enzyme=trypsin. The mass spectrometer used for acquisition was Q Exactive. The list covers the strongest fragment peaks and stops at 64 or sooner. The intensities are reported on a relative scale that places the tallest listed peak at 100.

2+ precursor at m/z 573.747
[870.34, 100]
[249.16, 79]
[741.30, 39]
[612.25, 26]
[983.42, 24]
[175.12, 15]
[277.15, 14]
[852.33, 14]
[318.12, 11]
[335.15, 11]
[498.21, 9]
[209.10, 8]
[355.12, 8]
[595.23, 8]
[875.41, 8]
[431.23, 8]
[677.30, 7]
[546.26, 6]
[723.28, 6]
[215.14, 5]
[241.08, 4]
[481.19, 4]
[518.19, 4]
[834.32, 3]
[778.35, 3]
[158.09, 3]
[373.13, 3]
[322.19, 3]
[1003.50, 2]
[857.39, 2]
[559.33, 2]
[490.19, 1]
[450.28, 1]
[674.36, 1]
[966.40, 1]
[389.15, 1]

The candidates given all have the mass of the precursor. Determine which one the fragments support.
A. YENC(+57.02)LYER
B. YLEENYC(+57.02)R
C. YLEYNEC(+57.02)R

The peptide is YLEENYC(+57.02)R (B). Matching b and y ions: 2 for A, 8 for B and 6 for C.

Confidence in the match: high, 99%
Labelled peaks: 175.12 -> y1, 335.15 -> y2, 498.21 -> y3, 612.25 -> y4, 741.30 -> y5, 870.34 -> y6, 983.42 -> y7, 277.15 -> b2, 158.09 -> y1-NH3, 318.12 -> y2-NH3, 481.19 -> y3-NH3, 595.23 -> y4-NH3, 723.28 -> y5-H2O, 852.33 -> y6-H2O, 966.40 -> y7-NH3, 249.16 -> a2, 355.12 -> internal EEN-H2O, 373.13 -> internal EEN
Likely co-fragmented peptide: AHISFC(+57.02)PTMDQQRK (3+), giving 209.10 -> b2, 322.19 -> b3, 559.33 -> y4, 674.36 -> y5, 1003.50 -> y8